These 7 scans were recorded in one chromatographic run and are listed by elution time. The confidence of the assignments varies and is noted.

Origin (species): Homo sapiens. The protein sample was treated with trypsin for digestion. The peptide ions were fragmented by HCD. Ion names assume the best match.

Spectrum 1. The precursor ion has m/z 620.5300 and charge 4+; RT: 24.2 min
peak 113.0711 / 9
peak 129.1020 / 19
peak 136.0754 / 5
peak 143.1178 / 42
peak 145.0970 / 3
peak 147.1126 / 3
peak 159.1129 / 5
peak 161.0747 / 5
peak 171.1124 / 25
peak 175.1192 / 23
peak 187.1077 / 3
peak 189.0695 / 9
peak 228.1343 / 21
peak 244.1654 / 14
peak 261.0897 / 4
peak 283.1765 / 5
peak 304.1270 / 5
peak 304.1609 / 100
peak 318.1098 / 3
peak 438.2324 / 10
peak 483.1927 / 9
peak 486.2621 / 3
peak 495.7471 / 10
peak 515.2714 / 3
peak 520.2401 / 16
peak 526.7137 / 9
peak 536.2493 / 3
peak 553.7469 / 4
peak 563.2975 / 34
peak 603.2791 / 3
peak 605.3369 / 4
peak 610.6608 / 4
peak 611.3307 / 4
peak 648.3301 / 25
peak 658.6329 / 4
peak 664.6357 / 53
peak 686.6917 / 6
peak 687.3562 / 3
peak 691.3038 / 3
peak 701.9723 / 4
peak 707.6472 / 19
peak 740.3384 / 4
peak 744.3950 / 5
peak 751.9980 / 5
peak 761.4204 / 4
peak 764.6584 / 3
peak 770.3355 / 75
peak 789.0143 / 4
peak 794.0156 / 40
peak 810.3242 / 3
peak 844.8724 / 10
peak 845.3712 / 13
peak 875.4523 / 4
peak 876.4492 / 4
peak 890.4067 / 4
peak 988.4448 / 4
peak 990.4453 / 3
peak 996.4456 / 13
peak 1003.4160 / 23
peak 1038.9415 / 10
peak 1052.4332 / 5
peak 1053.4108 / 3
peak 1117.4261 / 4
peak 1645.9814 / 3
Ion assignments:
y1+ +R	175.1192
y2+ +E	304.1609
y4+ +TD	520.2401
y5+ +K	648.3301
y6+ +L	761.4204
y7+ +N	875.4523
y7++	438.2324
y8++ +D	495.7471
y15++	890.4067
y17++ +PD	996.4456
y17+++	664.6357
y18+++ +E	707.6472
y20+++ +GM	770.3355
y21+++ +A	794.0156
b2+ +VA	171.1124
b3+ +G	228.1343
y6-NH3+	744.3950
a2+	143.1178
internal GM-CO	161.0747
internal GM	189.0695
internal ME	261.0897
internal GME	318.1098
y7+ M+1	876.4492
Proposed sequence: VAGMEPDRENSSTDDNLKTDER
Estimated confidence: near certain, 99%
Matched intensity: 65% | Bonds covered: 13 of 21 | Measured neutral mass: 2478.091 Da | Residues the ladder does not order: P6-D7, R8-D14, T19-D20

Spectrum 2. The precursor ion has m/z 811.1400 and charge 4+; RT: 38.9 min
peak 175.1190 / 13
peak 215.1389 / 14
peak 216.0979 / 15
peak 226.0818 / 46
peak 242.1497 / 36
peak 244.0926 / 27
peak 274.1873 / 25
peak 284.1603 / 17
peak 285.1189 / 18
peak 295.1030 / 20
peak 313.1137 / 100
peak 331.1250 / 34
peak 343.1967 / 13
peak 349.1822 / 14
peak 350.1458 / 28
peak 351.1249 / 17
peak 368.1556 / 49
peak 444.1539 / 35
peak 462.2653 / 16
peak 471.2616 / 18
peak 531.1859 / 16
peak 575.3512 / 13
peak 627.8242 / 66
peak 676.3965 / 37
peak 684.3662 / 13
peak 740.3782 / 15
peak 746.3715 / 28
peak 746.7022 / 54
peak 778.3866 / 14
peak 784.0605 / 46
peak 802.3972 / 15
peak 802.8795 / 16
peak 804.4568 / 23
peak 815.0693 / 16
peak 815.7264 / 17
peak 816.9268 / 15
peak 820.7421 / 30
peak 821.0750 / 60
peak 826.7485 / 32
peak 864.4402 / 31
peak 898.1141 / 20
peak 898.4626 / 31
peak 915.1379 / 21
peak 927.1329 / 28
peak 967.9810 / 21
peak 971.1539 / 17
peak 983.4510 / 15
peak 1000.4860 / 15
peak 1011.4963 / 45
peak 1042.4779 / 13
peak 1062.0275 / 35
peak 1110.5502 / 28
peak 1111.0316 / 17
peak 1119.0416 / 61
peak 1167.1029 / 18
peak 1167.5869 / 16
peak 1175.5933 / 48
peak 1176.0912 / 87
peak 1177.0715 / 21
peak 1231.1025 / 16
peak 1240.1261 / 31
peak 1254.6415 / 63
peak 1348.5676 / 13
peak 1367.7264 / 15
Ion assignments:
y1+ +R	175.1190
y3+ +SS	349.1822
y4+ +L	462.2653
y5+ +I	575.3512
y6+ +T	676.3965
y7+ +Q	804.4568
y8++ +H	471.2616
y11+ +PSE	1254.6415
y11++	627.8242
y12+ +L	1367.7264
y12++	684.3662
y14++ +HQ	816.9268
y17++ +STN	967.9810
y18++ +S	1011.4963
y19++ +T	1062.0275
y20++ +N	1119.0416
y20+++	746.3715
y21++ +L	1175.5933
y21+++	784.0605
y24+++ +TLQ(+0.98)	898.4626
y26+++ +MS	971.1539
b2+ +EN	244.0926
b3+ +S	331.1250
y22-H2O++	1231.1025
b2-H2O+	226.0818
b3-H2O+	313.1137
b4-H2O+	444.1539
b5-H2O+	531.1859
a2+	216.0979
internal TL	215.1389
internal QL	242.1497
internal QTI	343.1967
y20+++ M+1	746.7022
y21++ M+1	1176.0912
Proposed sequence: ENSMSTLQ(+0.98)LNTSSTNHQLPSEHQTILSSR
Estimated confidence: likely, 65%
Other contenders: ENSMSTLQLNTSSTNHQLPSEHQTILSSR as its M+1 isotope (long shot, 25%); ENSMSTLQLN(+0.98)TSSTNHQLPSEHQTILSSR (long shot, 5%)
Measured neutral mass: 3240.531 Da

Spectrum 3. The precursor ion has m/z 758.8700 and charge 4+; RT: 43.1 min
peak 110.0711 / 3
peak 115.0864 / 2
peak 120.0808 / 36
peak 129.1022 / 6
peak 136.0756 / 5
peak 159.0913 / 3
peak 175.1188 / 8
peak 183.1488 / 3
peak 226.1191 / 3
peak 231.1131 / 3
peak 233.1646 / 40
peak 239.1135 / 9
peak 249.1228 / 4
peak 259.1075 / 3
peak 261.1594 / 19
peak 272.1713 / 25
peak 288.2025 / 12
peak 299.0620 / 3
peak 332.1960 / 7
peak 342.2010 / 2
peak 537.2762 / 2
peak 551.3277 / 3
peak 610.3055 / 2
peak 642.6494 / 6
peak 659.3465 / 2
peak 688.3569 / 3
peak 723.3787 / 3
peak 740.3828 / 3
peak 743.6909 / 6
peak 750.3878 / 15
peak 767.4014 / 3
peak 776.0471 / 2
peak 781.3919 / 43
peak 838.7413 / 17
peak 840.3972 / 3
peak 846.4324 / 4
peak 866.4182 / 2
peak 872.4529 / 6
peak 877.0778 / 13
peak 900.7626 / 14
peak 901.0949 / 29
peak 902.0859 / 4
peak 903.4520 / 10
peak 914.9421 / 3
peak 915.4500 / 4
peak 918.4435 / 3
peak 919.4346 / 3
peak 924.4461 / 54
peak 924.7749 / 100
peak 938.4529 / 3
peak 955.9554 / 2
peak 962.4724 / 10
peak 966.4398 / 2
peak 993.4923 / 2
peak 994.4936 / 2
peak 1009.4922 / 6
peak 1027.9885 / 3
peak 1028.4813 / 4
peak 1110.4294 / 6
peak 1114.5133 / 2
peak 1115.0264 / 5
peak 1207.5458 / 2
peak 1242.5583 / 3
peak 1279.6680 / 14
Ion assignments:
y1+ +R	175.1188
y2+ +L	288.2025
y7+	872.4529
y15++	903.4520
y17++ +PD	1009.4922
y20+++ +PAR	781.3919
y22+++ +GD	838.7413
y23+++ +D	877.0778
y24+++ +A	900.7626
y25+++ +A	924.4461
b2+ +FL	261.1594
b3+ +A	332.1960
y14-NH3++	866.4182
b9-H2O+	840.3972
a2+	233.1646
internal TF-H2O	231.1131
internal TF	249.1228
internal PARPD	537.2762
immonium F	120.0808
immonium W	159.0913
y24+++ M+1	901.0949
y25+++ M+1	924.7749
Proposed sequence: FLAADGDPARPDGSWTFAQRPTEQELR as its M+1 isotope
Estimated confidence: very likely, 90%
Matched intensity: 69% | Bonds covered: 10 of 26 | Measured neutral mass: 3031.451 Da (M+1 peak) | Residues the ladder does not order: F1-L2, G6-D7, P8-R10, P11-D12, G13-R20, P21-E25

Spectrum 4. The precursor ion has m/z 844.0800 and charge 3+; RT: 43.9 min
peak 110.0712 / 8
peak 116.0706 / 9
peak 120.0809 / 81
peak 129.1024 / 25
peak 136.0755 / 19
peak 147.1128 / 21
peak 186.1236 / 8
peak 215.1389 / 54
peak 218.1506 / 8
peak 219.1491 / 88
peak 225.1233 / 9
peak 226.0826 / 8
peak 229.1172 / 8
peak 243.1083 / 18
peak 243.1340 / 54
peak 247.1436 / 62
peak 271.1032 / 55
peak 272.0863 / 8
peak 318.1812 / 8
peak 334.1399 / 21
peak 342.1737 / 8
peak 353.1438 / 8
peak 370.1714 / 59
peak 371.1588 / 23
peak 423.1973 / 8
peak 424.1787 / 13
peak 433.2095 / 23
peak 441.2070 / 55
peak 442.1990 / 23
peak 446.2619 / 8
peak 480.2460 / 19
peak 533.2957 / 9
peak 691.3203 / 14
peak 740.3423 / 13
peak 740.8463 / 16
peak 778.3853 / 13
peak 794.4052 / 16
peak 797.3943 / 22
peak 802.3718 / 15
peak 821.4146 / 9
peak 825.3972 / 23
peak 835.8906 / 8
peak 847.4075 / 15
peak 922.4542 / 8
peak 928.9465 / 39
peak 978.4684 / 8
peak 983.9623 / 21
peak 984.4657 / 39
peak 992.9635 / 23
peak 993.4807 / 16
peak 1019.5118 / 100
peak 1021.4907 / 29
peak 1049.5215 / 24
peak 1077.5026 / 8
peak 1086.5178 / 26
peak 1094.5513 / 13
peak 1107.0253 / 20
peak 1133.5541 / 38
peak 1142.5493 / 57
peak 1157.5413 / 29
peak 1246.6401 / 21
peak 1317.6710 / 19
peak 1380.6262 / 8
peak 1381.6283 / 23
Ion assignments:
y1+ +K	147.1128
y4+ +GLE	446.2619
y5+ +S	533.2957
y7+ +NM	778.3853
y10+ +HNQ	1157.5413
y16++	928.9465
y17++ +Q	992.9635
y18++ +I	1049.5215
y19++ +D	1107.0253
y20++ +A	1142.5493
b2+ +VF	247.1436
b3+ +A	318.1812
b4+ +D	433.2095
y1-H2O+	129.1024
y17-H2O++	983.9623
y17-NH3++	984.4657
y20-H2O++	1133.5541
a2+	219.1491
internal EI-CO	215.1389
internal EI-H2O	225.1233
internal DI	229.1172
internal NQ	243.1083
internal EI	243.1340
internal FAD	334.1399
immonium H	110.0712
immonium F	120.0809
Proposed sequence: VFADIQSEEILQHNQNMSGLEK
Estimated confidence: very likely, 90%
Matched intensity: 51% | Bonds covered: 10 of 21 | Measured neutral mass: 2529.218 Da | Residues the ladder does not order: V1-F2, S7-Q12, H13-Q15, N16-M17, G19-E21

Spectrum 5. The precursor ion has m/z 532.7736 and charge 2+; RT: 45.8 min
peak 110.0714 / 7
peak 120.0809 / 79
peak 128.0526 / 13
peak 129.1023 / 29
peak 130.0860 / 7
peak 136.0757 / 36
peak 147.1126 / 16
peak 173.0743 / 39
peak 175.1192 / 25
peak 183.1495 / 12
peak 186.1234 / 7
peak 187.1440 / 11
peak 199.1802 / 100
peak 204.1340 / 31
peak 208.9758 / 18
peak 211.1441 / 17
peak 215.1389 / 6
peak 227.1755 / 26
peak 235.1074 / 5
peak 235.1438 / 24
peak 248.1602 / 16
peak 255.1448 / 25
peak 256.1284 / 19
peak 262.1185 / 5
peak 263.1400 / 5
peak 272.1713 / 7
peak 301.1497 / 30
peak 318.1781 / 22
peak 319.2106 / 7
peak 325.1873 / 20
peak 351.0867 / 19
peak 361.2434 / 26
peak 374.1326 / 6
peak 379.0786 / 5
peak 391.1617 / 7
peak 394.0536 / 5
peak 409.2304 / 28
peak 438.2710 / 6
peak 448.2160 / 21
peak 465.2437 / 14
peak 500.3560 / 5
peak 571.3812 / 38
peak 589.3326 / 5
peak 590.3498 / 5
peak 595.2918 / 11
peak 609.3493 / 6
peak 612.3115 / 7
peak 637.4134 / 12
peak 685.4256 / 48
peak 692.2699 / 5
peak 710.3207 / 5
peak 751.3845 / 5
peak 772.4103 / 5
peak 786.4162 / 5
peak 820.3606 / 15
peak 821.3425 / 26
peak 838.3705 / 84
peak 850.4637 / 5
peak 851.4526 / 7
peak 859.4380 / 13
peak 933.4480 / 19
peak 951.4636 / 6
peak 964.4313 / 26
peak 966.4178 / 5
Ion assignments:
y1+ +K	147.1126
y2+ +G	204.1340
y3+ +N	318.1781
y4+ +F	465.2437
y5+ +F	612.3115
y1-H2O+	129.1023
y1-NH3+	130.0860
y2-H2O+	186.1234
y3-NH3+	301.1497
y4-NH3+	448.2160
y5-NH3+	595.2918
immonium F	120.0809
Proposed sequence: (+42.01)-ALPEFFNGK
Estimated confidence: near certain, 99%
Matched intensity: 23% | Bonds covered: 5 of 8 | Measured neutral mass: 1063.533 Da | Residues the ladder does not order: A1-E4

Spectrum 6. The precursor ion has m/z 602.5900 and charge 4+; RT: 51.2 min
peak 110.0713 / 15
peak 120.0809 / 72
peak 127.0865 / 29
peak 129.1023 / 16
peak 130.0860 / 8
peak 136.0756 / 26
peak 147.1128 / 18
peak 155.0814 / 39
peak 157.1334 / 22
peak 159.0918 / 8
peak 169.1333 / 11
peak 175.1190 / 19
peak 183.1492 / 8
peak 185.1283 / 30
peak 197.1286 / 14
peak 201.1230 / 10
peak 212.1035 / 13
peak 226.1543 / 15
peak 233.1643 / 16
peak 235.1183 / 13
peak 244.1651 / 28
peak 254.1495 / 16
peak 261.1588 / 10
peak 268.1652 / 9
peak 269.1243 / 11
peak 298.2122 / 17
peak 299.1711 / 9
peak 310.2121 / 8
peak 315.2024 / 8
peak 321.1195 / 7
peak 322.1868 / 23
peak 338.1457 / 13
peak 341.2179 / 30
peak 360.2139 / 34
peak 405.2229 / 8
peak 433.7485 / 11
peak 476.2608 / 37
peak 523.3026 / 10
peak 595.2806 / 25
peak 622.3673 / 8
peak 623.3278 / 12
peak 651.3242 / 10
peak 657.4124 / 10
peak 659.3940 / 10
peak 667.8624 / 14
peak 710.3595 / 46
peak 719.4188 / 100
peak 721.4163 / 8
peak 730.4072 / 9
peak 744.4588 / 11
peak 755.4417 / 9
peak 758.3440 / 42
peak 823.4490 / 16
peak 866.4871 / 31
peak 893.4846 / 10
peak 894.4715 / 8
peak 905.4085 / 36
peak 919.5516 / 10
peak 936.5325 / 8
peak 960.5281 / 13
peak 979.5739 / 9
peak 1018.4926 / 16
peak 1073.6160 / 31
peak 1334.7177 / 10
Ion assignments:
y1+ +K	147.1128
y2+ +P	244.1651
y3+ +A	315.2024
y6+ +GHL	622.3673
y7+ +P	719.4188
y7++	360.2139
y8+ +F	866.4871
y8++	433.7485
y9+ +L	979.5739
y13+	1334.7177
y13++	667.8624
b2+ +GP	155.0814
b3+ +V	254.1495
b6+ +YPH	651.3242
b9+ +PVL	960.5281
b10+ +L	1073.6160
b17++	893.4846
y1-H2O+	129.1023
y1-NH3+	130.0860
a2+	127.0865
a3+	226.1543
a6+	623.3278
internal LA-CO	157.1334
internal PV-CO	169.1333
internal LA	185.1283
internal PV	197.1286
internal SL	201.1230
internal PN	212.1035
internal LF-CO	233.1643
internal PH	235.1183
internal LF	261.1588
internal PNG	269.1243
internal PVL	310.2121
internal HLA	322.1868
internal PGHL	405.2229
internal PGHLA	476.2608
internal PHPVLL	657.4124
immonium H	110.0713
immonium F	120.0809
immonium Y	136.0756
Proposed sequence: GPVYPHPVLLPNGSLFPGHLAPK
Estimated confidence: near certain, 99%
Matched intensity: 68% | Bonds covered: 12 of 22 | Measured neutral mass: 2406.331 Da | Residues the ladder does not order: G1-P2, Y4-H6, P7-L9, P11-S14, G18-L20

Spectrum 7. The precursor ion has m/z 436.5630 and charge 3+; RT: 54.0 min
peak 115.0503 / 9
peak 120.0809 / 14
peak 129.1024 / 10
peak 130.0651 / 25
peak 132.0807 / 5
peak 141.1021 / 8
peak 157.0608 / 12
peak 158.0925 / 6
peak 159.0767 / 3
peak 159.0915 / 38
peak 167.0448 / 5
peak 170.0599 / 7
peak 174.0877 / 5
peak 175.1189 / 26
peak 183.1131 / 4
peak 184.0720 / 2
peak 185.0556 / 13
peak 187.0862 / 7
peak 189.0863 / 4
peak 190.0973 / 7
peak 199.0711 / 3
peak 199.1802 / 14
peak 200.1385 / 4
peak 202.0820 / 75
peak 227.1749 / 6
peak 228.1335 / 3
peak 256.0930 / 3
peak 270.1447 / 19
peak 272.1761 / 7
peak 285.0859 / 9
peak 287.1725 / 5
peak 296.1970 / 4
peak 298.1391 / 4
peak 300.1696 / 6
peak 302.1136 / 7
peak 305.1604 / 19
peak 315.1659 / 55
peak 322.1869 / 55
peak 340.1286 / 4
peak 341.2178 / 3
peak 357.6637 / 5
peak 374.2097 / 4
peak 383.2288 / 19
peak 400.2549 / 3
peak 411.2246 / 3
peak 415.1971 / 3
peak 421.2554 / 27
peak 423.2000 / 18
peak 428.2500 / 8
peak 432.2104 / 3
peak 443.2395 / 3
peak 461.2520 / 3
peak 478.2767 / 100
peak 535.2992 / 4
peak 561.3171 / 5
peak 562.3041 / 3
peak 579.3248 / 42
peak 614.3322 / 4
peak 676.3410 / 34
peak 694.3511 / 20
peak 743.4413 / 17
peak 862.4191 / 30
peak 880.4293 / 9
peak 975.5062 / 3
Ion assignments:
y1+ +R	175.1189
y2+ +F	322.1869
y3+ +V	421.2554
y4+ +G	478.2767
y5+ +T	579.3248
y6+ +D	694.3511
y7+ +W	880.4293
b2+ +SN	202.0820
b3+ +L	315.1659
b4+ +L	428.2500
b5+ +W	614.3322
y1-NH3+	158.0925
y2-NH3+	305.1604
y4-NH3+	461.2520
y5-H2O+	561.3171
y6-H2O+	676.3410
y7-H2O+	862.4191
y7-NH3++	432.2104
y8-H2O+	975.5062
b2-H2O+	184.0720
b2-NH3+	185.0556
b3-NH3+	298.1391
b4-NH3+	411.2246
a2+	174.0877
a3+	287.1725
a4+	400.2549
internal TG	159.0767
internal LL-CO	199.1802
internal NL-CO	200.1385
internal LL	227.1749
internal NL	228.1335
internal LW-CO	272.1761
internal LW	300.1696
internal WD	302.1136
internal NLL	341.2178
internal LWD	415.1971
immonium F	120.0809
immonium W	159.0915
Proposed sequence: SNLLWDTGVFR
Estimated confidence: near certain, 99%
Matched intensity: 75% | Bonds covered: 9 of 10 | Measured neutral mass: 1306.667 Da | Residues the ladder does not order: S1-N2